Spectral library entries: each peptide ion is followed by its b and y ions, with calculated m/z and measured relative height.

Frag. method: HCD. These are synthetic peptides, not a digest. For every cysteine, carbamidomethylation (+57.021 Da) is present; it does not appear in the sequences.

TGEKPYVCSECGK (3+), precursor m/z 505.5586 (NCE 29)
147.113 77 y1+
159.076 255 b2+
204.134 86 y2+
288.119 55 b3+
338.669 114 b6++
364.165 197 y3+
370.639 206 y6++
388.203 52 b7++
420.173 57 y7++
468.218 207 b8++
493.208 202 y4+
550.231 111 y9++
580.240 727 y5+
614.278 241 y10++
676.330 678 b6+
678.800 149 y11++
707.310 582 y12++
740.270 999 y6+
775.398 363 b7+
839.339 122 y7+
1099.455 227 y9+

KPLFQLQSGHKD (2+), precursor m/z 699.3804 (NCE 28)
134.045 6 y1+
226.155 135 b2+
262.140 280 y2+
339.239 119 b3+
399.199 70 y3+
456.220 51 y4+
486.307 88 b4+
530.265 31 y9++
543.252 123 y5+
568.814 218 b10++
586.807 34 y10++
614.366 49 b5+
632.862 999 b11++
635.333 556 y11++
671.311 61 y6+
727.450 70 b6+
784.395 107 y7+
855.509 59 b7+
912.453 103 y8+
942.541 25 b8+
999.562 69 b9+
1059.522 188 y9+
1136.621 181 b10+
1172.606 123 y10+
1269.659 162 y11+

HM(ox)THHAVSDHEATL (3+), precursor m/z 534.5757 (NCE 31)
132.102 362 y1+
233.150 975 y2+
330.637 768 b5++
366.156 650 b6++
516.719 460 b9++
523.208 668 b4+
585.249 999 b10++
649.770 469 b11++
685.289 775 b12++

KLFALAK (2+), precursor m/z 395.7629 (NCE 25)
147.113 239 y1+
218.150 191 y2+
242.186 72 b2+
331.234 79 y3+
331.715 6 y6++
389.255 22 b3+
402.271 133 y4+
460.292 42 b4+
549.340 916 y5+
573.376 97 b5+
644.413 147 b6+
662.424 999 y6+

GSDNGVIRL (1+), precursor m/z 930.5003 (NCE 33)
288.203 47 y2+
374.131 19 b4+
401.287 30 y3+
431.152 54 b5+
500.355 21 y4+
530.221 78 b6+
557.377 45 y5+
643.305 41 b7+
671.420 999 y6+
786.447 35 y7+
799.406 153 b8+
873.479 17 y8+

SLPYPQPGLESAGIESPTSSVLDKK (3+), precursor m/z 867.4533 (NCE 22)
147.113 12 y1+
201.123 165 b2+
275.208 39 y2+
298.176 101 b3+
461.239 101 b4+
487.779 23 y9++
531.295 24 y10++
686.351 20 b6+
783.404 11 b7+
958.005 272 y19++
974.552 35 y9+
1022.034 18 y20++
1061.584 29 y10+
1070.560 999 y21++
1152.092 65 y22++
1190.626 29 y11+
1200.618 311 y23++

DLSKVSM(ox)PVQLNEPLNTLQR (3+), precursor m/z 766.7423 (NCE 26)
175.119 67 y1+
229.118 109 b2+
303.178 65 y2+
316.150 15 b3+
389.194 54 b7++
416.262 38 y3+
421.248 390 y7++
437.721 36 b8++
444.245 28 b4+
485.769 29 y8++
487.255 136 b9++
517.309 81 y4+
542.791 11 y9++
543.314 78 b5+
551.284 132 b10++
599.333 52 y10++
607.826 108 b11++
630.346 69 b6+
631.352 163 y5+
663.362 45 y11++
664.848 42 b12++
729.369 283 b13++
744.436 64 y6+
761.423 200 y13++
777.381 592 b7+
834.941 10 y14++
841.489 999 y7+
874.434 15 b8+
970.532 216 y8+
973.502 177 b9+
1035.554 11 y18++
1084.575 366 y9+
1101.561 134 b10+
1197.659 170 y10+
1214.645 59 b11+
1325.717 183 y11+
1328.688 26 b12+
1457.730 61 b13+

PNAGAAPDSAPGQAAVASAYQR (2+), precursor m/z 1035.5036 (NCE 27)
175.119 54 y1+
212.103 125 b2+
283.140 176 b3+
303.178 35 y2+
340.162 99 b4+
411.199 256 b5+
466.241 70 y3+
482.236 687 b6+
537.278 54 y4+
579.289 19 b7+
609.815 35 y12++
624.310 127 y5+
694.315 132 b8+
695.347 216 y6+
781.348 60 b9+
794.416 90 y7+
794.889 212 y16++
830.408 143 y17++
852.385 254 b10+
865.453 101 y8+
894.437 44 y19++
929.956 70 y20++
936.490 97 y9+
986.977 23 y21++
1064.548 28 y10+
1121.570 47 y11+
1134.517 31 b13+
1205.555 32 b14+
1218.623 899 y12+
1276.592 30 b15+
1289.660 131 y13+
1375.660 53 b16+
1376.692 248 y14+
1446.697 29 b17+
1491.719 51 y15+
1588.771 999 y16+
1604.766 13 b19+
1659.808 155 y17+
1730.846 36 y18+
1787.867 34 y19+
1858.904 15 y20+

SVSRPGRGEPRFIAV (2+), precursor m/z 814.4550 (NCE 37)
187.108 179 b2+
430.241 237 b4+
463.744 103 b9++
702.430 999 y6+
755.916 223 b14++
797.438 355 b8+
888.494 157 y8+
926.480 246 b9+
1198.669 165 y11+

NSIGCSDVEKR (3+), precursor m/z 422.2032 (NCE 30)
175.119 141 y1+
202.082 163 b2+
266.166 80 y4++
303.214 201 y2+
315.166 41 b3+
323.680 13 y5++
367.196 187 y6++
432.257 144 y3+
447.211 269 y7++
475.722 999 y8++
531.325 188 y4+
532.264 124 y9++
646.352 206 y5+
733.384 504 y6+
893.415 76 y7+
950.436 300 y8+